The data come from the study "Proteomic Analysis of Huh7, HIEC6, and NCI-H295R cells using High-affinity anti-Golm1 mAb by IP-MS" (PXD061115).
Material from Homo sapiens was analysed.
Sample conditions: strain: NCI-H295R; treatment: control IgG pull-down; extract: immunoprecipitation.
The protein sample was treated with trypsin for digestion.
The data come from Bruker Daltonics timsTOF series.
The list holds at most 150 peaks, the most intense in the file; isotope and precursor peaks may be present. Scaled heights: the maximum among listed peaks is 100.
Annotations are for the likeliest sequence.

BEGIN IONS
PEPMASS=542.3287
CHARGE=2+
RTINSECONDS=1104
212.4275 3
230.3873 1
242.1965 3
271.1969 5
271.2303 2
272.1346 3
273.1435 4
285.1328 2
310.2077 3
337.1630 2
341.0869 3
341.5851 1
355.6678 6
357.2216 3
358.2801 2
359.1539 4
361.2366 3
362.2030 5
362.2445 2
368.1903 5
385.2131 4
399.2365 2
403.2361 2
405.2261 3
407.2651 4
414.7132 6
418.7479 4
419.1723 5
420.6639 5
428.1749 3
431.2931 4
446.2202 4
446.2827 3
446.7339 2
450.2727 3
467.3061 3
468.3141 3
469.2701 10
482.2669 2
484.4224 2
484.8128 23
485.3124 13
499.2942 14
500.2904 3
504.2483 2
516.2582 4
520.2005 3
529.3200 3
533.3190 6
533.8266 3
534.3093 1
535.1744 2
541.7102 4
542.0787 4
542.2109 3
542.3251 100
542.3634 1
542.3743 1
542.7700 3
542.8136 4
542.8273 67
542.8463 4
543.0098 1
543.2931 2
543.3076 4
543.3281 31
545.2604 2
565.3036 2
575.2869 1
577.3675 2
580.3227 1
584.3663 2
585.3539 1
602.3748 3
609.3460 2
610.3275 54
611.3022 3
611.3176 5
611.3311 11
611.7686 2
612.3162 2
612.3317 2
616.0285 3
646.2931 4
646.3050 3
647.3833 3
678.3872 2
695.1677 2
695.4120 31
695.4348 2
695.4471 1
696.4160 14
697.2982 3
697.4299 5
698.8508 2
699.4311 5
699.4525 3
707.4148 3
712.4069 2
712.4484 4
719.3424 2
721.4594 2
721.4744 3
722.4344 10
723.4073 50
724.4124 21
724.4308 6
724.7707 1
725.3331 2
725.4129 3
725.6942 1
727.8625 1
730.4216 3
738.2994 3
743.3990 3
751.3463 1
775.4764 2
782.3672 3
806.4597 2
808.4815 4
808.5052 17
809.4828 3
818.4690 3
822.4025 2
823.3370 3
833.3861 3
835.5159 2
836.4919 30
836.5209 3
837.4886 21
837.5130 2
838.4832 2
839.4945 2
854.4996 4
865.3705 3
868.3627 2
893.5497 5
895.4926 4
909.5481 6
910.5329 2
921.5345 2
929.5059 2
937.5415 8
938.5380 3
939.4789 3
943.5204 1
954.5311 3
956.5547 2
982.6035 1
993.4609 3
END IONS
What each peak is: 272.1346 (b2) | 357.2216 (a3) | 361.2366 (y3) | 362.2030 (b6++) | 368.1903 (b3-NH3) | 385.2131 (b3) | 418.7479 (b7++) | 469.2701 (b8++) | 482.2669 (b4) | 484.8128 (y8++) | 485.3124 (y8++ isotope) | 533.3190 (precursor-H2O++) | 542.3251 (precursor++) | 584.3663 (y5-H2O) | 585.3539 (y5-NH3) | 602.3748 (y5) | 610.3275 (b5) | 611.3311 (b5 isotope) | 612.3317 (b5 2nd isotope) | 695.4120 (a6) | 696.4160 (a6 isotope) | 699.4311 (y6) | 723.4073 (b6) | 724.4124 (b6 isotope) | 818.4690 (b7-H2O) | 836.4919 (b7) | 837.4886 (b7 isotope) | 909.5481 (a8) | 937.5415 (b8) | 938.5380 (b8 isotope)
Peptide call: DRIPQILTK, probability 99%
PTMs: none
Molecular formula: C48H86N14O14
Theoretical neutral mass: 1082.6448 Da
Explained intensity: 50%
Cleavages seen: 8 of 8
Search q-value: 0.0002
Taxon: Homo sapiens
Order not fixed by the main ion series: none